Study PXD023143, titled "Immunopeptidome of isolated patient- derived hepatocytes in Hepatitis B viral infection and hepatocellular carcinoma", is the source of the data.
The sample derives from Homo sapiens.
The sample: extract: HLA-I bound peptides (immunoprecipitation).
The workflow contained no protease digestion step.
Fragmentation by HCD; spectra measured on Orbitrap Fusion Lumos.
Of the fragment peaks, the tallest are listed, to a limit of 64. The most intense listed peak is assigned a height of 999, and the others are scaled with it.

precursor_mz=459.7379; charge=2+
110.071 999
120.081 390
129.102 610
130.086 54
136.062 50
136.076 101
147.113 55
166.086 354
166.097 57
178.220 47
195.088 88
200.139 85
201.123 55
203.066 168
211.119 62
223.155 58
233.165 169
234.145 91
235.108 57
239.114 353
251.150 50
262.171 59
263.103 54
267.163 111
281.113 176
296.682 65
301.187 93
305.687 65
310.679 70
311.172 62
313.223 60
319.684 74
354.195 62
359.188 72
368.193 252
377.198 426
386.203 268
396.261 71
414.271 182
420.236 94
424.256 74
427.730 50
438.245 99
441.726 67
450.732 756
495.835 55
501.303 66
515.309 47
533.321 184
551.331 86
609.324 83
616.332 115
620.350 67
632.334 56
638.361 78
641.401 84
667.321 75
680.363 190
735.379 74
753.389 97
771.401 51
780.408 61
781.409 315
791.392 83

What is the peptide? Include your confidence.
HTAKISDF 0.99

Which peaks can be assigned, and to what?
y1	166.086
y2	281.113
y5	609.324
y6	680.363
y7	781.409
b2	239.114
b4	438.245
b5	551.331
b6	638.361
b6++	319.684
b7	753.389
b7++	377.198
y2-H2O	263.103
b4-H2O	420.236
b5-H2O	533.321
b5-H2O++	267.163
b6-H2O	620.350
b6-H2O++	310.679
b6-NH3++	311.172
b7-H2O	735.379
b7-H2O++	368.193
a2	211.119
prec-H2O++	450.732
internal-AK	200.139
internal-IS	201.123
internal-SD	203.066
internal-TAK	301.187
internal-AKI	313.223
internal-TAKI	414.271
imm H	110.071
imm F	120.081

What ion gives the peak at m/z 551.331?
At m/z 551.331 the ion is b5, which denotes the first 5 residues (HTAKI), charge 1+.

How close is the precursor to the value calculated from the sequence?
The calculated m/z equals 459.7376; accordingly, the error equals +0.6 ppm.

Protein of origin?
Histone-binding protein RBBP4 (RBBP4, Q09028), residues 373 to 380; it is shared, with other genes numbering 1.